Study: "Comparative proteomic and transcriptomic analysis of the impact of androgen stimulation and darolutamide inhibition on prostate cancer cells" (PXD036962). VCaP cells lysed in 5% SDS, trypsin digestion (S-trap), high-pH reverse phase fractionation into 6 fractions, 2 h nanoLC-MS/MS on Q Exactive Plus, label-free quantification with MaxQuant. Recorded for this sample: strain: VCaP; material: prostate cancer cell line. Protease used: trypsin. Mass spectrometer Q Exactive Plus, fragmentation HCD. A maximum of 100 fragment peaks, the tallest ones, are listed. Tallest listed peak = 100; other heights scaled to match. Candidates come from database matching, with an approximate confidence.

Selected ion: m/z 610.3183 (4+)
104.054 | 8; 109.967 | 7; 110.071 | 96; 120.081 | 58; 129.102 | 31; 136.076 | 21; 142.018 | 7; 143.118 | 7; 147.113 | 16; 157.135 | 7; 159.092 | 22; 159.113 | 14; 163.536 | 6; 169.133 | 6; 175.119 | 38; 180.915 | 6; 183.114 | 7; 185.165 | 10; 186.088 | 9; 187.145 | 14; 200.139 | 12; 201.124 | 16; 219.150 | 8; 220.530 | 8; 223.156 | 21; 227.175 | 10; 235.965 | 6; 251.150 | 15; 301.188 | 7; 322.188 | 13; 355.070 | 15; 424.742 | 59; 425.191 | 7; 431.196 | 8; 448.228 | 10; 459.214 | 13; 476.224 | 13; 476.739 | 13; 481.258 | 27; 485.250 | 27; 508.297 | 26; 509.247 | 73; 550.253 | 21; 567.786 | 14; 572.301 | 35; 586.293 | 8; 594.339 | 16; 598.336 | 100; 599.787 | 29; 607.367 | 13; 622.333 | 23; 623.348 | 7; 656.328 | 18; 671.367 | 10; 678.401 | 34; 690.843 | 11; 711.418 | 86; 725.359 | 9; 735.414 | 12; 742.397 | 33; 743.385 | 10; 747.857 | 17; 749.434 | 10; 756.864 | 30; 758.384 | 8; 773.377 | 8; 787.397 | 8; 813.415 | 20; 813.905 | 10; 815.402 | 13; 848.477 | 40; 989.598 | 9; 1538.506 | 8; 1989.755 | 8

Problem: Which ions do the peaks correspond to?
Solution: 104.054 [imm M], 110.071 [imm H], 175.119 [y1], 448.228 [a4], 459.214 [y3], 476.224 [b4], 476.739 [b8^2], 508.297 [y4-CH4SO], 550.253 [b9^2], 572.301 [y4], 599.787 [b10^2], 607.367 [y5-CH4SO], 656.328 [b11^2], 671.367 [y5], 678.401 [y6-CH4SO], 690.843 [b12-H2O^2], 742.397 [y6], 747.857 [b13-H2O^2], 756.864 [b13^2], 813.415 [b14^2], 815.402 [b7]

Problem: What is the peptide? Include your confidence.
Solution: (pyro)-QINHPELHM(ox)VLSNLAAVLM(ox)HR
Estimated probability: 0.99